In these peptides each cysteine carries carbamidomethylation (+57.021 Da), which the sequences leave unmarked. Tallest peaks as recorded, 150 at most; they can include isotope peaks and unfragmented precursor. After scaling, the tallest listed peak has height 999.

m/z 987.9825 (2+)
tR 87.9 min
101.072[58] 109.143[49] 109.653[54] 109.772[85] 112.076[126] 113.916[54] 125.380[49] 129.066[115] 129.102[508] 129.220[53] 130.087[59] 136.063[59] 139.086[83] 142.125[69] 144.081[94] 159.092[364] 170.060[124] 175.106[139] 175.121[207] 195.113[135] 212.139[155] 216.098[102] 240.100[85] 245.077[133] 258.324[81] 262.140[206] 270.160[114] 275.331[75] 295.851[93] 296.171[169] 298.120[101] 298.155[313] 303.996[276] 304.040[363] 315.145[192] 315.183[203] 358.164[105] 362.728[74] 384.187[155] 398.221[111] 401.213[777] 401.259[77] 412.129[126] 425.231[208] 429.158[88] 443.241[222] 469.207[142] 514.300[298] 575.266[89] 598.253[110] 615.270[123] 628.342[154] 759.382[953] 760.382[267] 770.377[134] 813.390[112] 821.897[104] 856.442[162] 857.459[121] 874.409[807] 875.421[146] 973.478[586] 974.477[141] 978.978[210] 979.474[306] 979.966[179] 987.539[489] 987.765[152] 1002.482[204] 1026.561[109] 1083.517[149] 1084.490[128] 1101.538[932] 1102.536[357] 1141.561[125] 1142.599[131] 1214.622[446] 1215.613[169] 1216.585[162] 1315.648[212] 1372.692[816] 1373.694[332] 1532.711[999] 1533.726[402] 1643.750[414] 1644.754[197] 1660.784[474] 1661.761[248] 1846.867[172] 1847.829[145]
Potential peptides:
1. KWQCGTIQVDMNLPER (near certain)
PTMs: only the fixed ones
Chemical formula: C84H135N25O26S2
Precursor mass error: +2.7 ppm
Backbone bonds with an ion: 13 of 15
Source protein: Threonine--tRNA ligase (thrS, A0AAI8QHB7)
Position in protein: 443-458
Organism: Helicobacter cinaedi
Observed mass: 1973.950 Da
Order not shown by the fragments: I7-Q8, P14-E15
Marked peaks: 1532.711 y13, 759.382 y6, 1101.538 b9, 1372.692 y12, 401.213 y3, 973.478 y8, 1660.784 y14, 1214.622 y10, 1643.750 y14-NH3, 1533.726 y13 13C, 159.092 imm W, 1102.536 b9 13C, 1373.694 y12 13C, 298.155 b2-NH3, 979.474 prec-NH3 2+, 514.300 y4, 760.382 y6 13C, 443.241 b3, 1315.648 y11, 978.978 prec-H2O 2+, 425.231 b3-H2O, 175.121 y1, 1002.482 b8, 315.183 b2, 1644.754 y14-NH3 13C, 315.145 int. WQ, 1846.867 y15, 1216.585 b10, 384.187 y3-NH3, 628.342 y5, 1083.517 y9-H2O, 974.477 y8 13C, 821.897 y14-H2O 2+, 101.072 imm Q

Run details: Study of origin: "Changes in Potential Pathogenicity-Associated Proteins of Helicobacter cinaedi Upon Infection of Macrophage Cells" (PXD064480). Sample source (organism): Helicobacter cinaedi CCUG 18818 = ATCC BAA-847. Recorded for this sample: strain: ATCC BAA-847. Protease used: trypsin. Instrument used: Q Exactive HF.